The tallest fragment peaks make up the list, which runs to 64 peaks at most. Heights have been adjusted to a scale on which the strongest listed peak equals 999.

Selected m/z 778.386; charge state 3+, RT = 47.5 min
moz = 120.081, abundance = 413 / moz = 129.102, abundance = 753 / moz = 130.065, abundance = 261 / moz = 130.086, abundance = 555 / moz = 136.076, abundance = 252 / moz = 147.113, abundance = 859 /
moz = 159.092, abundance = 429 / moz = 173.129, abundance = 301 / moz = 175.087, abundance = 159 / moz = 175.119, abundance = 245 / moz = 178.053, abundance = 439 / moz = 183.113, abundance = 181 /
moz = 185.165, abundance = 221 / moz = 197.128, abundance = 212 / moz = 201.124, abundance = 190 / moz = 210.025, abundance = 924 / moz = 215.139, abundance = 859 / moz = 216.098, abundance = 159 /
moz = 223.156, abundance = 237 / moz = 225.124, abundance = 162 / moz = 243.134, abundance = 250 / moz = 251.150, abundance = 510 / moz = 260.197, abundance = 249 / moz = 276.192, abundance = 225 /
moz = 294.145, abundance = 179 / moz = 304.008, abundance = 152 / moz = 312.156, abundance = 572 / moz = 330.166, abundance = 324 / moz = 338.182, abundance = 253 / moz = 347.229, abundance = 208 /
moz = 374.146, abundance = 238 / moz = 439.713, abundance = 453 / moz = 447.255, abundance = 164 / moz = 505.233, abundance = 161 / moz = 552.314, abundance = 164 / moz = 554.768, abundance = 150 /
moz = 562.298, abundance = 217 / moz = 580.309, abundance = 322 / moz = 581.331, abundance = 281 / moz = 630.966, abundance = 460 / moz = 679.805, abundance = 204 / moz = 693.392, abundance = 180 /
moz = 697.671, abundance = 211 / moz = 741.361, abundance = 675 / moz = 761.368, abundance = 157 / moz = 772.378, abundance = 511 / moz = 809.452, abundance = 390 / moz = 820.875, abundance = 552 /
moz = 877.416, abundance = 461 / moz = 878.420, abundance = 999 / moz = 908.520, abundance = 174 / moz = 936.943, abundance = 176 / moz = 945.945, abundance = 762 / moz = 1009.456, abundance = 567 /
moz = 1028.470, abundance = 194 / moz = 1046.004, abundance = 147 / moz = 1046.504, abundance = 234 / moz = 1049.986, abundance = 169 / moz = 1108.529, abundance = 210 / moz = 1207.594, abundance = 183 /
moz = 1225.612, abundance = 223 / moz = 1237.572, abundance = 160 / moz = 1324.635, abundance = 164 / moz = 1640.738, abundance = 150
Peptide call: EISIHLTNTSEVMHC[+57.0215]SFSLK
Assignment confidence: fairly high, 90%
Modified residues: carbamidomethylation on C15
Molecular formula: C100H161N27O33S2
Calculated mass: 2332.1192 Da
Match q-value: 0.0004
Protein match: NACHT, LRR and PYD domains-containing protein 7 (NLRP7, Q8WX94)
Taxon: Homo sapiens
Precursor neutral mass: 2332.136 Da
Peaks accounted for: immonium F 120.081 | y1-H2O 129.102 | y1-NH3 130.086 | y1 147.113 | internal IS-CO 173.129 | internal IS-H2O 183.113 | internal IS 201.124 | a2 215.139 | internal TN 216.098 | internal IH-CO 223.156 | b2-H2O 225.124 | b2 243.134 | internal IH 251.150 | y2 260.197 | b3-H2O 312.156 | b3 330.166 | internal SIH 338.182 | y3 347.229 | y7++ 439.713 | y8++ 505.233 | a5 552.314 | y9++ 554.768 | b5-H2O 562.298 | b5 580.309 | y5 581.331 | b6 693.392 | y18+++ 697.671 | y6 741.361 | prec-H2O+++ 772.378 | y14++ 820.875 | y15++ 877.416 | y7 878.420 | y16-H2O++ 936.943 | y16++ 945.945 | y8 1009.456 | b18-H2O++ 1028.470 | y18++ 1046.004 | y18++ isotope 1046.504 | y9 1108.529 | b11-H2O 1207.594 | b11 1225.612 | y10 1237.572 | y14 1640.738

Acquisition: The sample derives from Homo sapiens. Recorded for this sample: material: oocyte (single cell); time: metaphase II; treatment: in vivo maturation. For digestion, trypsin was used. Instrument = Q Exactive HF; fragmentation = HCD.